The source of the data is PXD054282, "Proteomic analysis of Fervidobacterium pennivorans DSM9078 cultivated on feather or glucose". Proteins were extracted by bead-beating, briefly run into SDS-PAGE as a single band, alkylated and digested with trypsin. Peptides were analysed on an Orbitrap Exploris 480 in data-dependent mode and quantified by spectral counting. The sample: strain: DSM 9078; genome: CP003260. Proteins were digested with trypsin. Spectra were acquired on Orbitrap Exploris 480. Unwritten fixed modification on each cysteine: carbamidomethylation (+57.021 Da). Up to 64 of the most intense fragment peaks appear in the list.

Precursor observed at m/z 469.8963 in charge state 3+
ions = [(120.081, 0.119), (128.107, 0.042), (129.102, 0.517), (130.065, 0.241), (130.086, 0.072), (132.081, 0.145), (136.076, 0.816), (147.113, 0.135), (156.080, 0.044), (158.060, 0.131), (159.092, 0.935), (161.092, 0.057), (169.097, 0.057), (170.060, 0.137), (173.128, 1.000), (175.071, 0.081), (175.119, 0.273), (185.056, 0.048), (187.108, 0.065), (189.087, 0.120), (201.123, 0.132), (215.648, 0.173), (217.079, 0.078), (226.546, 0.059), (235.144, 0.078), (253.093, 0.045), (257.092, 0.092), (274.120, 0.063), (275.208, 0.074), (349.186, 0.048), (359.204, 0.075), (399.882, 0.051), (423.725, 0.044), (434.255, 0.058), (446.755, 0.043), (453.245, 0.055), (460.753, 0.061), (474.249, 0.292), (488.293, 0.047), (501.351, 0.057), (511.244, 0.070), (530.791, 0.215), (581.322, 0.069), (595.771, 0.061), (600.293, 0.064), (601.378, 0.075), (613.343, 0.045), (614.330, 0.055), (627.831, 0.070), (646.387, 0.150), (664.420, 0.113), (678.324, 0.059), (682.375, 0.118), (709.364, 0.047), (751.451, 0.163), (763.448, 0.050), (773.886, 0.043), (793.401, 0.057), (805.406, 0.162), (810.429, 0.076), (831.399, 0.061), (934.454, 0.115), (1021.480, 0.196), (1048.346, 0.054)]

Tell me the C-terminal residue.
Lysine, symbol K.

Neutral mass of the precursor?
1406.667 Da, which is the difference m/z − 1.00728 multiplied by 3.

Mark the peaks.
y1+ +K = 147.113, y2+ +K = 275.208, y7+ = 805.406, y8+ +E = 934.454, y9+ +S = 1021.480, y9++ = 511.244, b2+ +SL = 201.123, y1-H2O+ = 129.102, y1-NH3+ = 130.086, y10-NH3++ = 595.771, a2+ = 173.128, a3+ = 359.204, W immonium = 159.092

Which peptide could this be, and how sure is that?
SLWSEGNEETKK
Match confidence: 0.99
Not ruled out: none

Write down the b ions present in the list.
b2.

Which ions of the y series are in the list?
y1, y2, y7, y8 and y9.